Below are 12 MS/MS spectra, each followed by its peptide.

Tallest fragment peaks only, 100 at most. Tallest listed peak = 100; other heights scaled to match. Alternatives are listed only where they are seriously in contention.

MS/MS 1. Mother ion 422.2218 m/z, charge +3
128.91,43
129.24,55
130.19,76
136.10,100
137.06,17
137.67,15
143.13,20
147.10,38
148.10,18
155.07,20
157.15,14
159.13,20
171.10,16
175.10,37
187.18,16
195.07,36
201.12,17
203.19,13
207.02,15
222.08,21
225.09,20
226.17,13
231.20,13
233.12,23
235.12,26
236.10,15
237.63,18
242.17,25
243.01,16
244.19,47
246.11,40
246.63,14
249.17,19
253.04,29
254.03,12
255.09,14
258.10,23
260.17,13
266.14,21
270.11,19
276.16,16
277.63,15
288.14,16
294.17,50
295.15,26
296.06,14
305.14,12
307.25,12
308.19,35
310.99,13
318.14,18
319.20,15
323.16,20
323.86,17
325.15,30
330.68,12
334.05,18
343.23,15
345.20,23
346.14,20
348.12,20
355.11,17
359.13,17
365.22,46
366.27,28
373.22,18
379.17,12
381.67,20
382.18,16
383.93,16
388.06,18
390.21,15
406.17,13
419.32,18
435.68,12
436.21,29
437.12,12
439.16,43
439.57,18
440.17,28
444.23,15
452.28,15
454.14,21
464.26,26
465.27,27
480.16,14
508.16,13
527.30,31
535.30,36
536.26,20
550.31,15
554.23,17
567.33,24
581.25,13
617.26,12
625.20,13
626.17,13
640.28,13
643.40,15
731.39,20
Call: LGHQMYAVAFK
Estimated confidence: very high
Modified residues: none
Formula: C59H89N15O14S
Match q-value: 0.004
Measured neutral mass: 1263.644 Da
Labelled peaks: [(147.10, "y1 +K"), (294.17, "y2 +F"), (365.22, "y3 +A"), (464.26, "y4 +V"), (535.30, "y5 +A"), (171.10, "b2 +LG"), (308.19, "b3 +H"), (436.21, "b4 +Q"), (143.13, "a2"), (136.10, "immonium Y")]

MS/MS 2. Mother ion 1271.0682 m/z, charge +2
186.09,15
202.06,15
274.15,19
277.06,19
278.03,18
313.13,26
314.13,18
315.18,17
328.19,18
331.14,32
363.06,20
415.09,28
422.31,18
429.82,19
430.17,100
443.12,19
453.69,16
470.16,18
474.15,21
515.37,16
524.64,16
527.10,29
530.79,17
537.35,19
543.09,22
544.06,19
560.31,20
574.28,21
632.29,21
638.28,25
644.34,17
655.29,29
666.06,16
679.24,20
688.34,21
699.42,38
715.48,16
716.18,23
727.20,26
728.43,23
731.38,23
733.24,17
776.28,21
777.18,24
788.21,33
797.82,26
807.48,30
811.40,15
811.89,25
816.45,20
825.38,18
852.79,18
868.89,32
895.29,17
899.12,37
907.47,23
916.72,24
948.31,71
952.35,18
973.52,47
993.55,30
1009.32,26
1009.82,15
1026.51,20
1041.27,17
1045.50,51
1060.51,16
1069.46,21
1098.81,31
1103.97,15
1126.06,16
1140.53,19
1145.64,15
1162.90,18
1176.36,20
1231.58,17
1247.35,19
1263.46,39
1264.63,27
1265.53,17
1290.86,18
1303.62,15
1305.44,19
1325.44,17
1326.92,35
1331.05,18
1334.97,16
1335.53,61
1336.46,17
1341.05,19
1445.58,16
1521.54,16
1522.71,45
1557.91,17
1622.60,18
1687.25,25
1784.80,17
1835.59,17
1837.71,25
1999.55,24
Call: DSQVLYTDVWASMGQEQEANNR
Estimated confidence: high
Modified residues: none
Formula: C106H161N31O40S
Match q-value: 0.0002
Measured neutral mass: 2540.122 Da
Labelled peaks: [(474.15, "y4"), (731.38, "y6 +QE"), (1045.50, "y9 +GQE"), (1263.46, "y11 +SM"), (632.29, "y11^2"), (331.14, "b3 +DSQ"), (430.17, "b4 +V"), (807.48, "b7 +LYT"), (313.13, "b3-H2O"), (688.34, "b6-H2O"), (515.37, "a5"), (993.55, "a9"), (1264.63, "y11 M+1")]

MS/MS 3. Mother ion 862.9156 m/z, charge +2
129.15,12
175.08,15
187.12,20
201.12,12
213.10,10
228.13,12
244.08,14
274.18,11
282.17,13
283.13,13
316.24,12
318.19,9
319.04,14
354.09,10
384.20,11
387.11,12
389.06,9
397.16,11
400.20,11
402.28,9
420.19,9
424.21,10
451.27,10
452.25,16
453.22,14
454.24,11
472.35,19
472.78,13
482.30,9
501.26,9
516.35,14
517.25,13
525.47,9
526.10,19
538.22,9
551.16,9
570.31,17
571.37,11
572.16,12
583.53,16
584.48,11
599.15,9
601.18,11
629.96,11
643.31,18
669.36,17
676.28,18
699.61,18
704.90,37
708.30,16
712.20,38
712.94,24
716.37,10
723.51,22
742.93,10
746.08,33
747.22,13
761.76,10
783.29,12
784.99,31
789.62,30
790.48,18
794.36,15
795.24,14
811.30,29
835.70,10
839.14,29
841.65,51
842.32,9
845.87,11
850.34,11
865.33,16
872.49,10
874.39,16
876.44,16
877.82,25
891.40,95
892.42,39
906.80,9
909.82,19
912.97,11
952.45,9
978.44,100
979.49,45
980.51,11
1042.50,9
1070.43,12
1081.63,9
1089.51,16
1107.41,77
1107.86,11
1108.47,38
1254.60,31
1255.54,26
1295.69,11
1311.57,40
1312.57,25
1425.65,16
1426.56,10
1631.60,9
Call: VSINGFESPNENYVR
Estimated confidence: very high
Modified residues: none
Formula: C75H113N21O26
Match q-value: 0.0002
Measured neutral mass: 1723.817 Da
Labelled peaks: [(175.08, "y1 +R"), (274.18, "y2 +V"), (551.16, "y4 +NY"), (794.36, "y6 +NE"), (891.40, "y7 +P"), (978.44, "y8 +S"), (1107.41, "y9 +E"), (1254.60, "y10 +F"), (1311.57, "y11 +G"), (1425.65, "y12 +N"), (187.12, "b2 +VS"), (420.19, "y3-NH3"), (874.39, "y7-NH3"), (1089.51, "y9-H2O"), (282.17, "b3-H2O"), (397.16, "b4-NH3"), (601.18, "b6-NH3"), (892.42, "y7 M+1"), (979.49, "y8 M+1"), (1255.54, "y10 M+1"), (1312.57, "y11 M+1"), (1426.56, "y12 M+1")]

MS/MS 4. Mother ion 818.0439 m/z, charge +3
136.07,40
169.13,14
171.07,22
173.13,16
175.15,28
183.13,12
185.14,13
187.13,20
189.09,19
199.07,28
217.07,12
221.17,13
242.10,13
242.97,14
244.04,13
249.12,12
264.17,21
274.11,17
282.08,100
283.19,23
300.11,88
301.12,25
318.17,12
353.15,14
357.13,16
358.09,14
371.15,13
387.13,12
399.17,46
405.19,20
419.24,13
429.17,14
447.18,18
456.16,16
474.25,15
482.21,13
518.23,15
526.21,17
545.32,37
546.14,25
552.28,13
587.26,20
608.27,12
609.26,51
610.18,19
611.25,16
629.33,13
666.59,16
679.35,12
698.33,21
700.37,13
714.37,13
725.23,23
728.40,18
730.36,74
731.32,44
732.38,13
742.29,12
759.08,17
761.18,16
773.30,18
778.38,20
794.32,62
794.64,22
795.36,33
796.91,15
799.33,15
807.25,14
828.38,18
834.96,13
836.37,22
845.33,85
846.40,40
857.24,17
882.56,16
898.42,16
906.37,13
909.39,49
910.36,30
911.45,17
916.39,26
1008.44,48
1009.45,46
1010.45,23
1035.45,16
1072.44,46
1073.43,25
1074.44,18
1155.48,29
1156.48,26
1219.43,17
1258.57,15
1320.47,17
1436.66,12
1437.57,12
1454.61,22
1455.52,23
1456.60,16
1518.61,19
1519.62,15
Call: DTTVGLEFAPTTFYDGQGM[Oxidation]MVR
Estimated confidence: high
Other possibilities: DTTVGLEFAPTTFYDGQGMM[Oxidation]VR (very low)
The site of the modification is ambiguous.
Modified residues: oxidation on M19
Formula: C107H162N26O36S2
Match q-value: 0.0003
Measured neutral mass: 2451.110 Da
Labelled peaks for the first candidate: [(175.15, "y1 +R"), (274.11, "y2 +V"), (405.19, "y3 +M"), (552.28, "y4 +M[Oxidation]"), (609.26, "y5 +G"), (794.32, "y7 +GQ"), (909.39, "y8 +D"), (1072.44, "y9 +Y"), (1219.43, "y10 +F"), (1320.47, "y11 +T"), (1518.61, "y13 +PT"), (217.07, "b2 +DT"), (318.17, "b3 +T"), (474.25, "b5 +VG"), (587.26, "b6 +L"), (199.07, "b2-H2O"), (300.11, "b3-H2O"), (399.17, "b4-H2O"), (456.16, "b5-H2O"), (698.33, "b7-H2O"), (845.33, "b8-H2O"), (916.39, "b9-H2O"), (608.27, "b12-H2O^2"), (189.09, "a2"), (136.07, "immonium Y"), (610.18, "y5 M+1"), (846.40, "b8-H2O M+1"), (910.36, "y8 M+1"), (1073.43, "y9 M+1"), (1519.62, "y13 M+1")]

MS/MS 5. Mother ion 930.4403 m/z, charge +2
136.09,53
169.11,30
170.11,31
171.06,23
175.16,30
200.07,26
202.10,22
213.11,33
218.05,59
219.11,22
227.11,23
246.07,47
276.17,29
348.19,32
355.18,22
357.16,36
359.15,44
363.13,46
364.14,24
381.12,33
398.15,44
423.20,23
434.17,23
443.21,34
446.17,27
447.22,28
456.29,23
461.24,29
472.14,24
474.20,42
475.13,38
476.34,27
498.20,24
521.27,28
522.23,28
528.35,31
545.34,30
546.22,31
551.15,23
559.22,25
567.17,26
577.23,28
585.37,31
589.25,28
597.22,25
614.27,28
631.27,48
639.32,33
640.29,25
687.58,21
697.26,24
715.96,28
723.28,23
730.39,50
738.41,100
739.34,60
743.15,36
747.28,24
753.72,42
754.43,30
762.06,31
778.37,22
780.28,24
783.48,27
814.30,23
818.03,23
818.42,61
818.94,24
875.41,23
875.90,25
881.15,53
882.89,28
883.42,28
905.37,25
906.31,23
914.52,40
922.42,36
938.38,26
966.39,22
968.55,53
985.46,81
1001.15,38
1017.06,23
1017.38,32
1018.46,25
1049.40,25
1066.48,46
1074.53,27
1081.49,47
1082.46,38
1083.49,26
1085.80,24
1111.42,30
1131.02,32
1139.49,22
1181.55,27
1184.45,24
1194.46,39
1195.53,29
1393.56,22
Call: ENHWVASNPWYSLEK
Estimated confidence: high
Modified residues: none
Formula: C86H118N22O25
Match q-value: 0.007
Measured neutral mass: 1858.866 Da
Labelled peaks: [(276.17, "y2 +EK"), (639.32, "y5 +YSL"), (922.42, "y7 +PW"), (1194.46, "y10 +ASN"), (381.12, "b3 +ENH"), (567.17, "b4 +W"), (938.38, "b8"), (905.37, "y7-NH3"), (227.11, "b2-NH3"), (363.13, "b3-H2O"), (136.09, "immonium Y"), (1195.53, "y10 M+1")]

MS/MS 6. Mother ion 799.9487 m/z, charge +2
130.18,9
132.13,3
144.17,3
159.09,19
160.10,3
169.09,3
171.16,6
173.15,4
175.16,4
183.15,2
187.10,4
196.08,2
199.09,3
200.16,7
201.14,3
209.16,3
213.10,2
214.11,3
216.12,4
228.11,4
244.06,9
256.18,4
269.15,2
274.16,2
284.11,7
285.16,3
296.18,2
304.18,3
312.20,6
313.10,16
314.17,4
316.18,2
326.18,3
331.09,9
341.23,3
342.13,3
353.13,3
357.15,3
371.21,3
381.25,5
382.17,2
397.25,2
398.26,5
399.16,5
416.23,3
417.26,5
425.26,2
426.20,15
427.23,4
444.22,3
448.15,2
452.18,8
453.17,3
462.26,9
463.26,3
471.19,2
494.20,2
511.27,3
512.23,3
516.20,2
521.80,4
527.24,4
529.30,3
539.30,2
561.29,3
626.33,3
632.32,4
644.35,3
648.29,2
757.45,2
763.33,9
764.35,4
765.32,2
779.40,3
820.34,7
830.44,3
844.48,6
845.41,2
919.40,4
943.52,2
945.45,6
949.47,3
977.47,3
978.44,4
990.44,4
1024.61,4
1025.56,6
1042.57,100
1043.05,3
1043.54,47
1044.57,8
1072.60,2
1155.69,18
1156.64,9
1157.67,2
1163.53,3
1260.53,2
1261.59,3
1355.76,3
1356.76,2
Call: GWSILPTSIQVLER
Estimated confidence: very high
Modified residues: none
Formula: C73H119N19O21
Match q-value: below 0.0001
Measured neutral mass: 1597.883 Da
Labelled peaks: [(175.16, "y1 +R"), (304.18, "y2 +E"), (417.26, "y3 +L"), (644.35, "y5 +QV"), (757.45, "y6 +I"), (844.48, "y7 +S"), (945.45, "y8 +T"), (1042.57, "y9 +P"), (1155.69, "y10 +L"), (1355.76, "y12 +SI"), (244.06, "b2 +GW"), (331.09, "b3 +S"), (444.22, "b4 +I"), (1024.61, "y9-H2O"), (1025.56, "y9-NH3"), (313.10, "b3-H2O"), (426.20, "b4-H2O"), (539.30, "b5-H2O"), (216.12, "a2"), (416.23, "a4"), (529.30, "a5"), (159.09, "immonium W"), (427.23, "b4-H2O M+1"), (845.41, "y7 M+1"), (1156.64, "y10 M+1"), (1356.76, "y12 M+1")]

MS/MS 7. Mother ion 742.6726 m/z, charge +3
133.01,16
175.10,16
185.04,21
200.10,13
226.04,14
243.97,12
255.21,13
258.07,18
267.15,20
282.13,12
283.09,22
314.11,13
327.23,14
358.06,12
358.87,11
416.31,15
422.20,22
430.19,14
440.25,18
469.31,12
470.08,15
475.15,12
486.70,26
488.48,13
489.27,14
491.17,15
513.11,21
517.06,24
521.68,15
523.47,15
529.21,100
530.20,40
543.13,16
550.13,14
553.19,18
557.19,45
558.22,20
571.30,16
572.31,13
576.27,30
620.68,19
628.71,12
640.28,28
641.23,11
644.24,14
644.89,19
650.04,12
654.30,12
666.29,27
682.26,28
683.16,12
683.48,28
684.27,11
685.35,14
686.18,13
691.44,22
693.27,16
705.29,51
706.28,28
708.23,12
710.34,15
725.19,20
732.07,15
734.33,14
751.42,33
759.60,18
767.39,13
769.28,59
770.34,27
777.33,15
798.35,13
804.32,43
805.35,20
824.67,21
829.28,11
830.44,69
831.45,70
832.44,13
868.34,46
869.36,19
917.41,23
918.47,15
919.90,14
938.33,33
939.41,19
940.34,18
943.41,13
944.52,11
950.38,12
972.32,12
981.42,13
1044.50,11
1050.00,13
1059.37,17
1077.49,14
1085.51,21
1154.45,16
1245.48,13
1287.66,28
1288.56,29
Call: TADKPESQDLC[Carbamidomethyl]LVESSGSM[Oxidation]R
Estimated confidence: very high
Modified residues: carbamidomethylation on C11 and oxidation on M19
Formula: C88H148N26O37S2
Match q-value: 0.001
Measured neutral mass: 2224.996 Da
Labelled peaks: [(175.10, "y1 +R"), (553.19, "y5"), (640.28, "y6 +S"), (769.28, "y7 +E"), (868.34, "y8 +V"), (981.42, "y9 +L"), (571.30, "y10^2 +C[Carbamidomethyl]"), (416.31, "b4"), (513.11, "b5 +P"), (972.32, "b9"), (486.70, "b9^2"), (1085.51, "b10 +L"), (1245.48, "b11 +C[Carbamidomethyl]"), (685.35, "y12^2 or y18^3"), (641.23, "y6 M+1"), (770.34, "y7 M+1"), (869.36, "y8 M+1")]

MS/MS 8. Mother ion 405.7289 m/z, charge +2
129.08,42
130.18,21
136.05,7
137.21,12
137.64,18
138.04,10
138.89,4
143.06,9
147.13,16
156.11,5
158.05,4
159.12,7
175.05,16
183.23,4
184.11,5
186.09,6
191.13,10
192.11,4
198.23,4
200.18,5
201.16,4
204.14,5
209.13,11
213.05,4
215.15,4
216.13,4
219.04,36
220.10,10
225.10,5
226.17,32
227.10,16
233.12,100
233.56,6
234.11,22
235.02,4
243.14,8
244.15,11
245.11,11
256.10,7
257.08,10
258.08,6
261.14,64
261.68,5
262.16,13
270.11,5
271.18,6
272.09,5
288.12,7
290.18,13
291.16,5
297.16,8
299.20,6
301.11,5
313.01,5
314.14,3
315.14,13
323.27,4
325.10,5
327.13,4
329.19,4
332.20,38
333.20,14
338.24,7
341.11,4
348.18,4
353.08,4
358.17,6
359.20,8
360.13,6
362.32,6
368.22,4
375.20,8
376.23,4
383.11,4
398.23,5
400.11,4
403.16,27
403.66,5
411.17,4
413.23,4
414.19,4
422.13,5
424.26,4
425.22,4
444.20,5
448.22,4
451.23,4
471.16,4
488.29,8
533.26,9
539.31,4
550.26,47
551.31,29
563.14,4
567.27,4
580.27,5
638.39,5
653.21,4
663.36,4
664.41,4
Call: FIFAANK
Estimated confidence: very high
Modified residues: none
Formula: C40H59N9O9
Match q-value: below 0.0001
Measured neutral mass: 809.443 Da
Labelled peaks: [(147.13, "y1 +K"), (332.20, "y3 +AN"), (403.16, "y4 +A"), (550.26, "y5 +F"), (663.36, "y6 +I"), (129.08, "y1-H2O"), (315.14, "y3-NH3"), (233.12, "a2"), (243.14, "b2-H2O or y2-H2O"), (244.15, "y2-NH3 or b2-NH3"), (261.14, "y2 or b2")]

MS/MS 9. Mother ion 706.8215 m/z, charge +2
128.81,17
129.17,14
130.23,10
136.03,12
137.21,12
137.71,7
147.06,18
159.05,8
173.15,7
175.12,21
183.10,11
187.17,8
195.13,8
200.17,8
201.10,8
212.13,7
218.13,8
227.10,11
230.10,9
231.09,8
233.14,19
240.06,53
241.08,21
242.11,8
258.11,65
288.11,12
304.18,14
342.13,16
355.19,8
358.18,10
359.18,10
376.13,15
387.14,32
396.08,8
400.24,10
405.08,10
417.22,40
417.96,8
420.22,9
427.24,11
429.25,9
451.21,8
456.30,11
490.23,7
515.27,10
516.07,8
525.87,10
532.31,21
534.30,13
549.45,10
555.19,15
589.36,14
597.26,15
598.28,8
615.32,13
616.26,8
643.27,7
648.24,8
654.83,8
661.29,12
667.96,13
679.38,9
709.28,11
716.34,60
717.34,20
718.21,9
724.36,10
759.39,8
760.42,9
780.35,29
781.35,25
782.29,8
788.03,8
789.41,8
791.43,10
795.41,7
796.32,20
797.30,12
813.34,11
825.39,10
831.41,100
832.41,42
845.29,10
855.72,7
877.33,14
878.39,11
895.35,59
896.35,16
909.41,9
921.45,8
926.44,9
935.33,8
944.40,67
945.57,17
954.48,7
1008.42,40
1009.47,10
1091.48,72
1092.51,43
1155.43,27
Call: EQFLDTM[Oxidation]DLER
Estimated confidence: very high
Modified residues: oxidation on M7
Formula: C59H93N15O23S
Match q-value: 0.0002
Measured neutral mass: 1411.628 Da
Labelled peaks: [(175.12, "y1 +R"), (304.18, "y2 +E"), (417.22, "y3 +L"), (532.31, "y4 +D"), (679.38, "y5 +M[Oxidation]"), (780.35, "y6 +T"), (895.35, "y7 +D"), (1008.42, "y8 +L"), (1155.43, "y9 +F"), (258.11, "b2 +EQ"), (405.08, "b3 +F"), (400.24, "y3-NH3"), (515.27, "y4-NH3"), (661.29, "y5-H2O"), (877.33, "y7-H2O"), (240.06, "b2-H2O"), (387.14, "b3-H2O"), (615.32, "b5-H2O"), (716.34, "b6-H2O"), (1091.48, "b9-H2O"), (230.10, "a2"), (490.23, "a4"), (717.34, "b6-H2O M+1"), (896.35, "y7 M+1"), (1009.47, "y8 M+1"), (1092.51, "b9-H2O M+1")]

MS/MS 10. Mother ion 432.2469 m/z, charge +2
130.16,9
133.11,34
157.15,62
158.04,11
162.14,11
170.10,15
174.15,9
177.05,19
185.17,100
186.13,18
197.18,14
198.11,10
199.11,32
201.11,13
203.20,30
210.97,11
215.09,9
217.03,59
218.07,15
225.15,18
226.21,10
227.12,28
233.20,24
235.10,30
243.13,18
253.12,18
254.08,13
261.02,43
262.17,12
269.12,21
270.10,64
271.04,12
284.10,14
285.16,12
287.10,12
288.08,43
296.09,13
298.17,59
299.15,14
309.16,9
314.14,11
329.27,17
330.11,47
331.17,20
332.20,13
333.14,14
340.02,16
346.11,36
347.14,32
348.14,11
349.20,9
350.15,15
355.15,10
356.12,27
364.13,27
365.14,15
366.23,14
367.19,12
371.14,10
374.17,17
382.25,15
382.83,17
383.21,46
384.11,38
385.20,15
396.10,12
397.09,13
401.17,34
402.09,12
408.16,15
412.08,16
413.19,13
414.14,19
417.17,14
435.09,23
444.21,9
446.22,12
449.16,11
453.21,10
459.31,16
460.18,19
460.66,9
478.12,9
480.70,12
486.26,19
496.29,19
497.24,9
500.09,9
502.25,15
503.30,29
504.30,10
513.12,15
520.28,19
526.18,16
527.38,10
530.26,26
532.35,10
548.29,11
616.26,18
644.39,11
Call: ALIFSEIA
Estimated confidence: high
Modified residues: none
Formula: C41H66N8O12
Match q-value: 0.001
Measured neutral mass: 862.479 Da
Labelled peaks: [(203.20, "y2 +IA"), (185.17, "b2 +AL"), (298.17, "b3 +I"), (532.35, "b5 +FS"), (157.15, "a2"), (270.10, "a3")]

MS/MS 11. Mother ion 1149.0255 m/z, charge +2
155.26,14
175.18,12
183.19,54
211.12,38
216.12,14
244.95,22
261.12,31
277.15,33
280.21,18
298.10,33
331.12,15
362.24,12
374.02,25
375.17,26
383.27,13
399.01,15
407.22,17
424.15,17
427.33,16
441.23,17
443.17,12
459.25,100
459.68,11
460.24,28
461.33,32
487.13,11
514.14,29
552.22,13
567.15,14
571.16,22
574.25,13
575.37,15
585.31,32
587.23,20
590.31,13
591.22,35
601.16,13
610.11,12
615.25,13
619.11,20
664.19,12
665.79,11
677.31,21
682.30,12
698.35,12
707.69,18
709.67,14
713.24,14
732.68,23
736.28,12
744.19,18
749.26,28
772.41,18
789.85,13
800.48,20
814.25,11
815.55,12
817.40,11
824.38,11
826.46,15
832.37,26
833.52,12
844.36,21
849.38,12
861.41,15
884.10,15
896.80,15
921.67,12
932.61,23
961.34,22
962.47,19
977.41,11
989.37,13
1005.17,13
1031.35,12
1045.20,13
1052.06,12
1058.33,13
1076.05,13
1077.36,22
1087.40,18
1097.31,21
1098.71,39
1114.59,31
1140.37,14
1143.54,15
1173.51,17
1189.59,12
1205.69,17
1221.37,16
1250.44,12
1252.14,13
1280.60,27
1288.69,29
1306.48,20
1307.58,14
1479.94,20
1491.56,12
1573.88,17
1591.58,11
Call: IYPISSEAMTQDENQMPTNK
Estimated confidence: very high
Modified residues: none
Formula: C96H153N25O36S2
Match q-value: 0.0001
Measured neutral mass: 2296.036 Da
Labelled peaks: [(261.12, "y2 +NK"), (362.24, "y3 +T"), (459.25, "y4 +P"), (590.31, "y5 +M"), (832.37, "y7 +NQ"), (961.34, "y8 +E"), (277.15, "b2 +IY"), (487.13, "b4 +PI"), (574.25, "b5 +S"), (861.41, "b8 +SEA"), (441.23, "y4-H2O"), (772.41, "b7-H2O"), (833.52, "y7 M+1")]

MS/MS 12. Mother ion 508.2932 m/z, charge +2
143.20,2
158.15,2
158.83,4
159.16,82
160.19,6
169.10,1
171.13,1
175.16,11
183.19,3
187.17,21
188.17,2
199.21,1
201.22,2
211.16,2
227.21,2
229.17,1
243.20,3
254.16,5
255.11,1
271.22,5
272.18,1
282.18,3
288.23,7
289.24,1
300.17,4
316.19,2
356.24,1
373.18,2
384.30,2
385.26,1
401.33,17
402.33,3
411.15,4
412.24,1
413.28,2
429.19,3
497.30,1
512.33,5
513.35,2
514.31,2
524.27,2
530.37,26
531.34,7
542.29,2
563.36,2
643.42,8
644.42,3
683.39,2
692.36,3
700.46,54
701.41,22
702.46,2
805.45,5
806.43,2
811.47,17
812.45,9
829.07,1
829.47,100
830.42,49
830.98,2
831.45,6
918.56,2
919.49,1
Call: SVEGIELLR
Estimated confidence: very high
Modified residues: none
Formula: C44H78N12O15
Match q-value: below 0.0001
Measured neutral mass: 1014.572 Da
Labelled peaks: [(175.16, "y1 +R"), (401.33, "y3 +LL"), (530.37, "y4 +E"), (643.42, "y5 +I"), (700.46, "y6 +G"), (829.47, "y7 +E"), (187.17, "b2 +SV"), (271.22, "y2-NH3"), (384.30, "y3-NH3"), (512.33, "y4-H2O"), (811.47, "y7-H2O"), (159.16, "a2"), (402.33, "y3 M+1"), (531.34, "y4 M+1"), (644.42, "y5 M+1"), (701.41, "y6 M+1"), (830.42, "y7 M+1")]

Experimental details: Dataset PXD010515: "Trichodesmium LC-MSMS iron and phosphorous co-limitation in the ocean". The sample comes from Trichodesmium erythraeum IMS101. The proteins were cleaved with trypsin. Instrument = Orbitrap Fusion. MS2 resolution: low (0.5 m/z tolerance).